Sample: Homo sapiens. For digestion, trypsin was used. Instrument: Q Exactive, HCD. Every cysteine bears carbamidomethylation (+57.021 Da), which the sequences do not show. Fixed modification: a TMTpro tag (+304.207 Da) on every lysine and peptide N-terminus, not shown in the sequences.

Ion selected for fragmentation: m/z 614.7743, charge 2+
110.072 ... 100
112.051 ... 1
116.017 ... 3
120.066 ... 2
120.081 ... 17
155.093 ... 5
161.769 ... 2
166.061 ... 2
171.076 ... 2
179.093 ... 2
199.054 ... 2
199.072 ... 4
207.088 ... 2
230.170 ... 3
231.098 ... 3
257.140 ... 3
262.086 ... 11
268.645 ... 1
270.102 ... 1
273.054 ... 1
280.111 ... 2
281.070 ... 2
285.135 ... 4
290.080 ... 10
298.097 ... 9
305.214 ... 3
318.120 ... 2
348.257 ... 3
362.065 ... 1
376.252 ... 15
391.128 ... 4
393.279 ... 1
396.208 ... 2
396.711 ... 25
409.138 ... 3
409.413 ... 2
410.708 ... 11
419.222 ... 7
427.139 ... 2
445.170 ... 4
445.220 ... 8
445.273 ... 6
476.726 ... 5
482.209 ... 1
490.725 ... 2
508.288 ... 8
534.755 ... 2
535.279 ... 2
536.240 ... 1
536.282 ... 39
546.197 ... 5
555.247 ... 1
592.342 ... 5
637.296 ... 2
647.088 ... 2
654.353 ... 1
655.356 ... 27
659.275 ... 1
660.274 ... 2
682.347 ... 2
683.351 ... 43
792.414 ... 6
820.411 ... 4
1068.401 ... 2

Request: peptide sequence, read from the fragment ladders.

Taking the precursor at m/z 614.7743 with its charge of 2+, we get a neutral mass of 1227.534 Da.

y ions, from the C-terminus, starting at water plus a proton (19.018):
y1 120.066: +101.048 = T
y3 409.138: +289.072 = a gap that may be C(+57.02) + E (this step gives no order)
y4 546.197: +137.059 = H
MH+ minus the last y ion: 682.34 = residues left unassigned

b series, read from the N-terminus, starting from a proton (1.007):
b1 376.252: +375.245 = A with the terminal +304.21
b2 536.282: +160.030 = C(+57.02)
b3 683.351: +147.069 = F
b4 820.411: +137.060 = H
MH+ - H2O - last b ion: 390.12 = residues left unassigned

That gives ACFH{289.072}T; these steps do not settle the rest.

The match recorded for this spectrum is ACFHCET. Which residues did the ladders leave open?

Gap 289.072 -> C(+57.02)E (289.073)
Its calculated mass is 1227.534 Da, and the precursor gives 1227.534.

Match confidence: 0.95
Fragment ions:
- 110.07: imm H
- 683.35: b(3)
- 536.28: b(2)
- 655.36: a(3)
- 120.08: imm F
- 376.25: b(1)
- 410.71: b(4)++
- 262.09: CE-CO internal
- 290.08: CE internal
- 298.10: HC internal
- 508.29: a(2)
- 792.41: a(4)
- 546.20: y(4)
- 285.14: FH internal
- 820.41: b(4)
- 391.13: y(3)-H2O
- 305.21: intact tag
- 231.10: y(2)-H2O
- 257.14: FH-CO internal
- 409.14: y(3)
- 348.26: a(1)
- 120.07: y(1)
- 490.73: b(5)++
- 427.14: HCE internal
- 555.25: b(6)++
- 270.10: HC-CO internal